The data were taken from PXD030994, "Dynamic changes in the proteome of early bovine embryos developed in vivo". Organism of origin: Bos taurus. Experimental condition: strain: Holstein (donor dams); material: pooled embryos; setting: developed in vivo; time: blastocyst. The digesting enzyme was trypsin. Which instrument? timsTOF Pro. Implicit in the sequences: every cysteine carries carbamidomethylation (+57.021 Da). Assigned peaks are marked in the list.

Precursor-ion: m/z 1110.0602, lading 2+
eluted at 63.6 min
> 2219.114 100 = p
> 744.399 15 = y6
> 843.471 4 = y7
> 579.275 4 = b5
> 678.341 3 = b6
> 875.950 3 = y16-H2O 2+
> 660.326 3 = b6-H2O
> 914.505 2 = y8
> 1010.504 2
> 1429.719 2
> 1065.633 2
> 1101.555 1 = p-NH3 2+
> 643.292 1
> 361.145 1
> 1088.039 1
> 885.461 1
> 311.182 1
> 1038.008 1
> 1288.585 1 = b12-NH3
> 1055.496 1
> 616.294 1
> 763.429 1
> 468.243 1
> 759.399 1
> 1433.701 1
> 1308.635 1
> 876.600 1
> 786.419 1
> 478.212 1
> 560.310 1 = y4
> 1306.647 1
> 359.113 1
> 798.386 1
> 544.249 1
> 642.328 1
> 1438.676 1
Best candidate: TVSYQVIGEDNVAVPSHLYK
Estimated confidence: 0.90
Modified residues: none | Molecular formula: C100H155N25O32 | Calculated monoisotopic mass: 2218.1270 Da | Precursor error: -9.5 ppm | Share of listed intensity explained: 81% | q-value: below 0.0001 | Source protein: Nuclease EXOG, mitochondrial (EXOG, E1BAZ9) | Position in protein: 211-230 | Species: Bos taurus | Neutral mass: 2218.106 Da